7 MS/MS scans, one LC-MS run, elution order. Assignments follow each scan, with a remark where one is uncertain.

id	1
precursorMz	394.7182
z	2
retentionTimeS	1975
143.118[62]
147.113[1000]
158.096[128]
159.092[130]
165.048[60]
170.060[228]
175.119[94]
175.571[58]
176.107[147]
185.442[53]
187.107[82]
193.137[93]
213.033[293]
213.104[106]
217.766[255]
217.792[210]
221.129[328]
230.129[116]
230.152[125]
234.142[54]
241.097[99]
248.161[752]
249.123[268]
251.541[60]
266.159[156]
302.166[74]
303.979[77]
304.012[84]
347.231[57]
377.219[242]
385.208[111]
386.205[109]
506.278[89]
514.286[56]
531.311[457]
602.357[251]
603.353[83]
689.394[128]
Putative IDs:
#1 WAPSVTK	90%
PTMs: none
Bonds covered: 5 of 6
Species: Danio rerio
Residues the ladder does not order: P3-S4
Identified fragments:
* 147.11 = y(1)
* 159.09 = immonium W
* 187.11 = internal SV
* 230.13 = a(2)
* 230.15 = y(2)-H2O
* 248.16 = y(2)
* 266.16 = y(5)^2+
* 347.23 = y(3)
* 385.21 = internal PSVT
* 386.21 = precursor-NH3^2+
* 514.29 = y(5)-NH3
* 531.31 = y(5)
* 602.36 = y(6)

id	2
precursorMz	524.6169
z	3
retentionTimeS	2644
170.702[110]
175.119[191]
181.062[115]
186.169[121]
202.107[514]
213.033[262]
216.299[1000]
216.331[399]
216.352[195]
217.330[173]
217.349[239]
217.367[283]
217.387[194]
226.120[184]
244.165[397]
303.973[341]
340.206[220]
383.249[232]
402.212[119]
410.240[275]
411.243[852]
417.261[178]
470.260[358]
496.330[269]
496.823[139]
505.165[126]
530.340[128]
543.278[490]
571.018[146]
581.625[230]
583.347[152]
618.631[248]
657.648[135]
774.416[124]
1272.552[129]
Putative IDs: none found

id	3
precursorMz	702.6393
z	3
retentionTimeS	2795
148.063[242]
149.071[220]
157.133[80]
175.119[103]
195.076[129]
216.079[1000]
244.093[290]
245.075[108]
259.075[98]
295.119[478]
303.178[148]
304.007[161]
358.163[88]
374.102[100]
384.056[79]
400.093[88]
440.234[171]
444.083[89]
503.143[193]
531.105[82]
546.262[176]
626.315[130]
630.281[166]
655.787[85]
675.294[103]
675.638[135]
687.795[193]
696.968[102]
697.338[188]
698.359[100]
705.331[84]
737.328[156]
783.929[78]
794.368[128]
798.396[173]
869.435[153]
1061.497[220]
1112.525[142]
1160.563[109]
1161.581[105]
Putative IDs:
#1 QM[+15.9949]DELVDM[+15.9949]GGEATAWHQR	99%
PTMs: oxidation on M2 and oxidation on M8
Bonds covered: 10 of 17
Species: Danio rerio
Residues the ladder does not order: Q1-L5, G9-E11, T13-A14
Identified fragments:
* 175.12 = y(1)
* 244.09 = internal GGE
* 259.08 = b(2)-NH3
* 303.18 = y(2)
* 374.10 = b(3)-NH3
* 440.23 = y(3)
* 503.14 = b(4)-NH3
* 626.32 = y(4)
* 630.28 = y(11)^2+
* 687.80 = y(12)^2+
* 696.97 = precursor-NH3^3+
* 705.33 = y(13)-CH4SO^2+
* 737.33 = y(13)^2+
* 798.40 = y(6)
* 869.44 = y(7)
* 1112.53 = y(10)

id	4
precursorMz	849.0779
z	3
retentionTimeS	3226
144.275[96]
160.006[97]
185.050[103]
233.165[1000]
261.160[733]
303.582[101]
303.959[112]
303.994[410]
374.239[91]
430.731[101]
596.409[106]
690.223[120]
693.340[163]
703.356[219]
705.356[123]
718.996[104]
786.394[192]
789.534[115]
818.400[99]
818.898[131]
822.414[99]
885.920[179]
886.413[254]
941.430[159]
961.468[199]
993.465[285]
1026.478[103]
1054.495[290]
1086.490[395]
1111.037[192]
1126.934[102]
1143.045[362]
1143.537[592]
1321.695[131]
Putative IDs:
#1 FIIGESQAGEQPTHTVM[+15.9949]PGQVM[+15.9949]R	90%
PTMs: oxidation on M17 and oxidation on M22
Bonds covered: 6 of 22
Species: Danio rerio
Residues the ladder does not order: F1-I2, G4-E5, S6-Q7, A8-Q11, P12-M17, P18-R23
Identified fragments:
* 233.17 = a(2)
* 261.16 = b(2)
* 374.24 = b(3)
* 693.34 = y(12)^2+
* 703.36 = y(6)
* 786.39 = y(7)-CH4SO
* 885.92 = y(16)^2+
* 941.43 = y(17)-NH3^2+
* 961.47 = b(18)-H2O^2+
* 993.47 = y(18)^2+
* 1054.50 = b(20)-NH3^2+
* 1086.49 = y(20)^2+
* 1111.04 = y(21)-CH4SO^2+
* 1143.05 = y(21)^2+
* 1143.54 = b(11)-NH3

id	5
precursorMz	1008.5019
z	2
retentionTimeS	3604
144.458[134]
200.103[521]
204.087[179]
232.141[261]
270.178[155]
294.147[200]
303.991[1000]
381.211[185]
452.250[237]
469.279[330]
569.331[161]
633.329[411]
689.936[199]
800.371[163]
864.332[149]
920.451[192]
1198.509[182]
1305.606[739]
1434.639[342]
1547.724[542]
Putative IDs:
#1 AQIGVIEGAQEEASPELM[+15.9949]K	90%
PTMs: oxidation on M18
Bonds covered: 7 of 18
Species: Danio rerio
Residues the ladder does not order: A1-Q2, I3-V5, G8-E11, E12-S14, P15-L17, M18-K19
Identified fragments:
* 200.10 = b(2)
* 294.15 = y(2)
* 452.25 = b(5)-NH3
* 469.28 = b(5)
* 569.33 = y(5)-CH4SO
* 633.33 = y(5)
* 920.45 = y(8)
* 1305.61 = y(12)
* 1434.64 = y(13)
* 1547.72 = y(14)

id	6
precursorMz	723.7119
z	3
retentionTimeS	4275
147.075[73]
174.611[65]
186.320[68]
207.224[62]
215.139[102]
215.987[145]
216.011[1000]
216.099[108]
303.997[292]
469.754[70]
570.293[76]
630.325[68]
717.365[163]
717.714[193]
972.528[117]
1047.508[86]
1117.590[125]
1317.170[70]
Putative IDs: unassigned

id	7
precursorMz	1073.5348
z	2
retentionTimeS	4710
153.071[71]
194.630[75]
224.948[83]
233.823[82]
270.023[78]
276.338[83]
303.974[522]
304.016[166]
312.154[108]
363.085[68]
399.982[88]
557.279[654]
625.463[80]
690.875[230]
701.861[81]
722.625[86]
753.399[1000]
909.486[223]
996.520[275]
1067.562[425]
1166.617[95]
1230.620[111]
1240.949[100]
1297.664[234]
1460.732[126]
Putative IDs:
#1 VETIGDAYMVASGVPVPNGNR	90%
PTMs: none
Bonds covered: 8 of 20
Species: Danio rerio
Residues the ladder does not order: V1-A7, G13-V14, P15-V16, P17-R21
Identified fragments:
* 312.15 = b(3)-H2O
* 557.28 = y(5)
* 753.40 = y(7)
* 909.49 = y(9)
* 996.52 = y(10)
* 1067.56 = y(11)
* 1166.62 = y(12)
* 1297.66 = y(13)
* 1460.73 = y(14)

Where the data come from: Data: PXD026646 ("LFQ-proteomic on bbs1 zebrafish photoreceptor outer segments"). The origin of the sample is Danio rerio. Experimental condition: material: photoreceptor outer segments (retina); genotype: bbs1 knockout; time: adult, 5 months; extract: sucrose gradient enriched outer segments. The proteins underwent trypsin digestion. The fragmentation method was HCD, and the measurements were made on Q Exactive HF.